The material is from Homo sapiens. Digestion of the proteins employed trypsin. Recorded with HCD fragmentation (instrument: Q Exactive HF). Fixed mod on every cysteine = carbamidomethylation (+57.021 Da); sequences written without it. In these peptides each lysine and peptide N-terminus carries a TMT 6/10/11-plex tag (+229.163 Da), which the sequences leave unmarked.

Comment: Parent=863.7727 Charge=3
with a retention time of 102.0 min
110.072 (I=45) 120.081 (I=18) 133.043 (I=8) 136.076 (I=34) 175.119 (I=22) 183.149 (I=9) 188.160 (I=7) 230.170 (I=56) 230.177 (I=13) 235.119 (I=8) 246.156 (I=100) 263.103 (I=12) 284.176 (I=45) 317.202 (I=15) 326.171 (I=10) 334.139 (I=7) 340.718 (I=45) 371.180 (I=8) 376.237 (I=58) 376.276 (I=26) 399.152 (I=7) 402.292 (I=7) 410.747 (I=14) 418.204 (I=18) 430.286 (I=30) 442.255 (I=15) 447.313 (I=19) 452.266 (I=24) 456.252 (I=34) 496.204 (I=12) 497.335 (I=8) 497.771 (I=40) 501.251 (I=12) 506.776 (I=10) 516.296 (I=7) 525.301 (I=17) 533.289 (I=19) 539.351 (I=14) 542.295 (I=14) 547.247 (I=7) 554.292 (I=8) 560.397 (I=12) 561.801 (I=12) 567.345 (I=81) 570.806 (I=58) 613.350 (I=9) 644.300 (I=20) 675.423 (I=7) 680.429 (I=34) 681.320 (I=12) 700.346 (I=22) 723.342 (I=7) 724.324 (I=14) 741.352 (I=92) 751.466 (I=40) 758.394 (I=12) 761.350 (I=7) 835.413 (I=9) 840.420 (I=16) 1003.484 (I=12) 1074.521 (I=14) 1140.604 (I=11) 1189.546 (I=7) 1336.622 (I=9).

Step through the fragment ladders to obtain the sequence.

Precursor m/z 863.7727 at 3+ works out to 2588.296 Da neutral mass.

y series, C-terminal residue first, counted from water plus a proton (19.018):
y1 175.119: +156.101 = R
y2 246.156: +71.037 = A
y4 418.204: +172.048 = a gap, perhaps D + G
y5 547.247: +129.043 = E
y6 644.300: +97.053 = P
y7 741.352: +97.052 = P
y8 840.420: +99.068 = V
y9 1003.484: +163.064 = Y
y10 1074.521: +71.037 = A
y11 1189.546: +115.025 = D
y12 1336.622: +147.076 = F
What remains between the final y ion and the whole peptide (MH+)? 1252.68 = a gap, left open

b ions in order from the N-terminus, measured from a proton (1.007):
b1 317.202: +316.195 = S with the terminal +229.16
b2 430.286: +113.084 = L/I
b3 567.345: +137.059 = H
b4 680.429: +113.084 = L/I
b5 751.466: +71.037 = A
b ion 1140.604: +389.138 = a gap, left open

From b 1140.604, y 1336.622 and the neutral mass: 113.08 = L/I

That gives SLHLA[389.138]LFDAYVPPE[172.048]AR; these steps do not settle the rest. Any L could be I.

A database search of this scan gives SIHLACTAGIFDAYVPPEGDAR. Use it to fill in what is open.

389.138: C(+57.02)TAG, 389.137 by calculation
172.048: GD, 172.048 by calculation
The whole peptide comes to 2588.290 Da, against 2588.296 measured.

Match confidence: confident, 99%
Assigned peaks: 175.119 [y1], 246.156 [y2], 418.204 [y4], 547.247 [y5], 644.300 [y6], 741.352 [y7], 371.180 [y7^2], 840.420 [y8], 1003.484 [y9], 1074.521 [y10], 1189.546 [y11], 1336.622 [y12], 317.202 [b1], 430.286 [b2], 567.345 [b3], 284.176 [b3^2], 680.429 [b4], 340.718 [b4^2], 751.466 [b5], 376.237 [b5^2], 456.252 [b6^2], 506.776 [b7^2], 542.295 [b8^2], 1140.604 [b9], 570.806 [b9^2], 758.394 [b12^2], 723.342 [y7-H2O], 724.324 [y7-NH3], 497.771 [b7-H2O^2], 533.289 [b8-H2O^2], 561.801 [b9-H2O^2], 402.292 [a2], 539.351 [a3], 263.103 [internal FD], 334.139 [internal FDA], 399.152 [internal PEGD], 496.204 [internal PPEGD], 110.072 [Imm-H], 120.081 [Imm-F], 133.043 [Imm-C(cam)], 136.076 [Imm-Y], 230.170 [cleaved tag]